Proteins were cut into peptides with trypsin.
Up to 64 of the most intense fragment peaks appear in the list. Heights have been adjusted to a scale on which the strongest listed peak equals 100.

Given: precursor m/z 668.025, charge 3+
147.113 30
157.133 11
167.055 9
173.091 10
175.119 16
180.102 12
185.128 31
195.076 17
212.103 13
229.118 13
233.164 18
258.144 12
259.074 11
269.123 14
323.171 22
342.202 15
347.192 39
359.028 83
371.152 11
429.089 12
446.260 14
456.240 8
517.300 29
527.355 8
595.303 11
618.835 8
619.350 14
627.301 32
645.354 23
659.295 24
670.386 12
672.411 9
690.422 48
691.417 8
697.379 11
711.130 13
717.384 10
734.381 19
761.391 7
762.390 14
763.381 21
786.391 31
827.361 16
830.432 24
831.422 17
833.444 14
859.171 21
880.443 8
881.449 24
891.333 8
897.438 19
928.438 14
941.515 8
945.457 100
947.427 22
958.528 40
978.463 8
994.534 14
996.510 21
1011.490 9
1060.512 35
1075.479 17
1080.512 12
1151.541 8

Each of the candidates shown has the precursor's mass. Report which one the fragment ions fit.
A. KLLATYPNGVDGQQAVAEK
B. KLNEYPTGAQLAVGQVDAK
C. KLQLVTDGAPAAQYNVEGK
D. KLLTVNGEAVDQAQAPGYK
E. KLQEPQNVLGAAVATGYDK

A, that is, KLLATYPNGVDGQQAVAEK. The b and y ion matches total 10 for A, 1 for B, 1 for C, 2 for D and 1 for E.

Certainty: 0.99
Fragment assignments:
y1	147.113
y2-H2O	258.144
int PNG	269.123
y3	347.192
y4	446.260
y5	517.300
b5	527.355
y6	645.354
b6-H2O	672.411
b6	690.422
b14-H2O^2	734.381
y8	830.432
y9-NH3	928.438
b9-NH3	941.515
y9	945.457
b9	958.528